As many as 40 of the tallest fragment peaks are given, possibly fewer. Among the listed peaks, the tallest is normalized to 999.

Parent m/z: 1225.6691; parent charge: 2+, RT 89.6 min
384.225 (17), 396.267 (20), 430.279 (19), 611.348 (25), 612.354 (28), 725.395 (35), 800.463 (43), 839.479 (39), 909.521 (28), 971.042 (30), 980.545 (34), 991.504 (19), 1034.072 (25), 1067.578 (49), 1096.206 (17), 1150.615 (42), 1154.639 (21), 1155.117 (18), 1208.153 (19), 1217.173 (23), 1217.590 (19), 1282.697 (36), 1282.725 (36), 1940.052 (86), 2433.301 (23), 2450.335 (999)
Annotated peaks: 430.279 = y4; 800.463 = y8; 1282.725 = y13; 1034.072 = y21^2; 1154.639 = y24^2 +LGA; 384.225 = b5; 611.348 = b7 +NI; 725.395 = b8 +N; 909.521 = b10 +LA; 980.545 = b11 +A; 1067.578 = b12 +S; 612.354 = y6-H2O; 1150.615 = b13-H2O; 1217.173 = precursor-NH3^2; 2450.335 = precursor
Sequence: AALGANINLAASTPQGSLVAAEAIAR
Probability correct: 90%
Mods: none | Theoretical neutral mass: 2449.3289 Da | Intensity explained: 81% | Bond coverage: 10 of 25 | Protein match: Baseplate protein J-like barrel domain-containing protein (A0A6M4B7M4) | Neutral mass: 2449.324 Da | Order taken from the database: L3-A5, N6-I7, L9-A10, P14-L18, V19-E22, A23-R26

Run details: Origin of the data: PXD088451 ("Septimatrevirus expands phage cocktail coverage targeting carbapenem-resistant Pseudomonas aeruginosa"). The protease here was trypsin. Recorded on timsTOF HT.